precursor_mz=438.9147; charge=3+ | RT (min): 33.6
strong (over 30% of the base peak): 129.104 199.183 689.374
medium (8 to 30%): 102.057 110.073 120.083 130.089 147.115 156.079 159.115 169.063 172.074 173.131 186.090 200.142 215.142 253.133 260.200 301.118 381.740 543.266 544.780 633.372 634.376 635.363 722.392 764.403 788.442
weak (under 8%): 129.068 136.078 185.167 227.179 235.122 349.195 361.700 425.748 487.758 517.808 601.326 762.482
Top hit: IINGEVPKDMAK
ID confidence: 99%
Theoretical neutral mass: 1313.7013 Da; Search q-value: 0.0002; Protein: ATP-dependent Clp protease ATP-binding subunit (RAK27_12115, A0AAW9JXQ5); Residues: 235-246; Observed mass: 1313.722 Da; Residues the ladder does not order: G4-E5, P7-D9, M10-A11
Matched peaks:
- 129.104: y1-H2O
- 689.374: y6
- 199.183: a2
- 147.115: y1
- 301.118: internal-NGE
- 544.780: y10^2
- 130.089: y1-NH3
- 200.142: y2-H2O
- 788.442: y7
- 102.057: E immonium
- 543.266: internal-PKDMA
- 487.758: y9^2
- 349.195: y3
- 601.326: y11^2
- 227.179: b2

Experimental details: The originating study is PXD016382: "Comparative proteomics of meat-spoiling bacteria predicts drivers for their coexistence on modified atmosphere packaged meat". Sample conditions: material: bacterial cells; medium: meat simulation medium; time: exponential growth phase. Digested with trypsin. Spectra were recorded on Q Exactive HF-X using HCD fragmentation.